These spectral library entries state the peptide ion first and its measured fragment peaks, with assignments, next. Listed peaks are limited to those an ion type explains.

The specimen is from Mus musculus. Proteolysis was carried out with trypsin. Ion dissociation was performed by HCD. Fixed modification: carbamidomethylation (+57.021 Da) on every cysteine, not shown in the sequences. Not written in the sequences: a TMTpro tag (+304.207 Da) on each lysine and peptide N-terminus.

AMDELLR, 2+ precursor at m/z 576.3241
157.108 (33) <y(1)-H2O>
158.092 (157) <y(1)-NH3>
175.119 (947) <y(1)>
271.176 (183) <y(2)-NH3>
288.203 (47) <y(2)>
305.214 (55) <intact tag>
348.257 (36) <a(1)>
376.117 (36) <int. MDE>
376.251 (130) <b(1)>
384.260 (35) <y(3)-NH3>
401.287 (307) <y(3)>
507.292 (73) <b(2)>
512.318 (30) <y(4)-H2O>
530.330 (999) <y(4)>
567.319 (54) <precursor-H2O++>
622.319 (762) <b(3)>
645.356 (49) <y(5)>
723.367 (69) <a(4)>
751.362 (797) <b(4)>
776.397 (90) <y(6)>
836.452 (95) <a(5)>
864.445 (671) <b(5)>
949.533 (38) <a(6)>
977.534 (255) <b(6)>
Certainty: 99%

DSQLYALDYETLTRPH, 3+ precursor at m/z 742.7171
136.076 (999) <immonium Y>
156.077 (65) <y(1)>
157.134 (33) <int. AL-CO>
185.128 (21) <int. AL>
207.113 (45) <int. YA-CO>
229.118 (24) <int. LD>
235.108 (38) <int. YA>
235.119 (73) <y(2)-H2O>
251.103 (58) <int. DY-CO>
253.130 (103) <y(2)>
254.161 (18) <int. RP>
265.118 (23) <int. YE-CO>
279.098 (20) <int. DY>
293.113 (34) <int. YE>
300.156 (46) <int. ALD>
348.192 (18) <int. LYA>
409.232 (36) <y(3)>
420.241 (71) <b(1)>
463.219 (30) <int. YALD>
472.288 (21) <int. TLTR>
507.273 (45) <b(2)>
510.279 (130) <y(4)>
607.337 (51) <a(3)>
617.321 (27) <b(3)-H2O>
623.362 (113) <y(5)>
635.332 (548) <b(3)>
720.421 (59) <a(4)>
724.410 (272) <y(6)>
731.389 (18) <b(4)-NH3>
748.416 (820) <b(4)>
835.442 (33) <y(7)-H2O>
853.453 (228) <y(7)>
883.486 (41) <a(5)>
911.479 (209) <b(5)>
982.516 (248) <b(6)>
987.510 (28) <b(14)++>
988.012 (46) <b(14)++ 13C>
1016.516 (233) <y(8)>
1095.602 (43) <b(7)>
1113.531 (28) <y(9)-H2O>
1131.543 (329) <y(9)>
1210.627 (112) <b(8)>
1226.614 (20) <y(10)-H2O>
1244.628 (142) <y(10)>
1315.667 (109) <y(11)>
1478.731 (42) <y(12)>
1479.734 (45) <y(12) 13C>
Certainty: 99%

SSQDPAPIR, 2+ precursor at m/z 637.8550
175.119 (75) <y(1)>
183.149 (14) <int. PI-CO>
211.143 (13) <int. PI>
305.215 (11) <intact tag>
368.229 (74) <y(3)-NH3>
385.255 (14) <y(3)>
392.246 (27) <b(1)>
439.265 (11) <y(4)-NH3>
536.319 (16) <y(5)-NH3>
553.345 (999) <y(5)>
607.337 (15) <b(3)>
704.353 (14) <b(4)-H2O>
722.363 (737) <b(4)>
883.464 (11) <y(8)>
890.454 (53) <b(6)>
1100.586 (14) <b(8)>
Certainty: 99%

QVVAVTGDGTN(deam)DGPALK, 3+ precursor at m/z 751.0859
141.102 (68) <int. PA-CO>
155.082 (83) <int. GP>
159.077 (46) <int. TG>
169.097 (71) <int. PA>
226.119 (118) <int. GPA>
274.104 (64) <int. TGD>
305.214 (41) <intact tag>
331.125 (55) <int. TGDG>
366.751 (135) <y(4)++>
395.262 (41) <y(5)++>
433.274 (240) <b(1)>
451.320 (999) <y(1)>
504.347 (48) <a(2)>
510.289 (31) <y(7)++>
532.342 (395) <b(2)>
560.813 (42) <y(8)++>
564.405 (590) <y(2)>
580.318 (38) <y(9)-H2O++>
603.416 (35) <a(3)>
631.411 (555) <b(3)>
635.442 (195) <y(3)>
702.447 (901) <b(4)>
732.495 (377) <y(4)>
773.522 (50) <a(5)>
789.516 (602) <y(5)>
801.516 (738) <b(5)>
884.554 (39) <b(6)-H2O>
902.564 (299) <b(6)>
904.544 (124) <y(6)>
941.576 (33) <b(7)-H2O>
959.586 (67) <b(7)>
1001.560 (51) <y(7)-H2O>
1019.570 (228) <y(7)>
1074.613 (225) <b(8)>
1120.619 (33) <y(8)>
1131.634 (94) <b(9)>
1177.640 (45) <y(9)>
1214.672 (40) <b(10)-H2O>
1232.683 (94) <b(10)>
1331.679 (32) <y(11)-H2O>
1349.690 (48) <y(11)>
1450.739 (37) <y(12)>
1462.738 (112) <b(12)>
1501.750 (33) <b(13)-H2O>
1519.761 (50) <b(13)>
Certainty: 99%